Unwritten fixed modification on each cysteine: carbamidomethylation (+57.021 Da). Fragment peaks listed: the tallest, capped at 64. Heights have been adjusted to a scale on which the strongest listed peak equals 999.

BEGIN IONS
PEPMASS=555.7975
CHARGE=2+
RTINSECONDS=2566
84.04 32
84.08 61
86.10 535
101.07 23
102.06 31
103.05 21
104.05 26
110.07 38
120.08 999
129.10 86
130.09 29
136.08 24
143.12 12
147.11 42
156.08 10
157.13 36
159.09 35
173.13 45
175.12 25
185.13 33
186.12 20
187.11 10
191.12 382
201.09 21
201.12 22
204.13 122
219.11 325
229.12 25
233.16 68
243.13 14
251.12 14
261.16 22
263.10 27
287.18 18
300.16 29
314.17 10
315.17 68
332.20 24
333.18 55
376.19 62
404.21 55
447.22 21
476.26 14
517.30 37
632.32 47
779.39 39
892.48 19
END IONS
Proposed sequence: FALFDLAEGK
Match confidence: confident
Also possible: none found
Mods: none
Molecular formula: C53H79N11O15
Matched intensity: 91%
Cleavages seen: 8 of 9
Peak annotations:
  84.04 imm E-H2O
  84.08 imm K-NH3
  86.10 imm L/I
  102.06 imm E
  120.08 imm F
  129.10 y1-H2O
  130.09 y1-NH3
  147.11 y1
  157.13 internal AL-CO
  185.13 internal AL
  186.12 y2-H2O
  187.11 y2-NH3
  191.12 a2
  201.09 internal AE
  201.12 internal DL-CO
  204.13 y2
  219.11 b2
  229.12 internal DL
  233.16 internal LF-CO
  261.16 internal LF
  263.10 internal FD
  300.16 internal DLA
  314.17 internal LAE
  315.17 y3-H2O
  332.20 b3
  333.18 y3
  376.19 internal LFD
  404.21 y4
  447.22 internal ALFD
  517.30 y5
  632.32 y6
  779.39 y7
  892.48 y8

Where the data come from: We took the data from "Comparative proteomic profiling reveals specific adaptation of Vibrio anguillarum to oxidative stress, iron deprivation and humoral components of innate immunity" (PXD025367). The study examines how the fish pathogen Vibrio anguillarum adapts its proteome to conditions mimicking vibriosis: growth phase, oxidative stress, iron limitation and exposure to salmon serum (complement). Cell pellets and secretomes were profiled by label-free proteomics. Sample details: organism: Vibrio anguillarum. Proteins were proteolysed with trypsin. Fragmentation was carried out by HCD, with Q Exactive as the instrument.